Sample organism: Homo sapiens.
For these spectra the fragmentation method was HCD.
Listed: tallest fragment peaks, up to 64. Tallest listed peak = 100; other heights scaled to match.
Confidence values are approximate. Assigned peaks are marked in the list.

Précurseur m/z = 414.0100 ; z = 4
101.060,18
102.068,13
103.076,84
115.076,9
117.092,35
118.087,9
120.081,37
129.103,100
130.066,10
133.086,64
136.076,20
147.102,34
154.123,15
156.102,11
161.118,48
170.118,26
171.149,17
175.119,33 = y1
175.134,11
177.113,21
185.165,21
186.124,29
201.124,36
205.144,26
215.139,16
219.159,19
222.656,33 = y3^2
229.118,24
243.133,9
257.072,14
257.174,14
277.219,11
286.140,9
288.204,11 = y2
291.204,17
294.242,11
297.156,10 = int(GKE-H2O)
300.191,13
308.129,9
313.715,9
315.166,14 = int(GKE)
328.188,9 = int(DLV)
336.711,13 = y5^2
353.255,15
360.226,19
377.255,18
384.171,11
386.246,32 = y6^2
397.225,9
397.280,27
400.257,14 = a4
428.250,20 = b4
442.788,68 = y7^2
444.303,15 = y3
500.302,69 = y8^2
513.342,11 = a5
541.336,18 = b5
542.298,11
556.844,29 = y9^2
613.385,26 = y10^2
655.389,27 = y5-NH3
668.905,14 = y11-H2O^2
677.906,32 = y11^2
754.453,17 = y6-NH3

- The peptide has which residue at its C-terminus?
  That is arginine (R).

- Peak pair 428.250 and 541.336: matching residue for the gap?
  Difference 113.086, in line with leucine or isoleucine (L/I) (residue mass 113.084).

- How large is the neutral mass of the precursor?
  Mass (neutral) 1652.011 Da, computed as (m/z − 1.00728) × 4.

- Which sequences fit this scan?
  IGKEIIDLVLDRIR
Assignment confidence: probable, 90%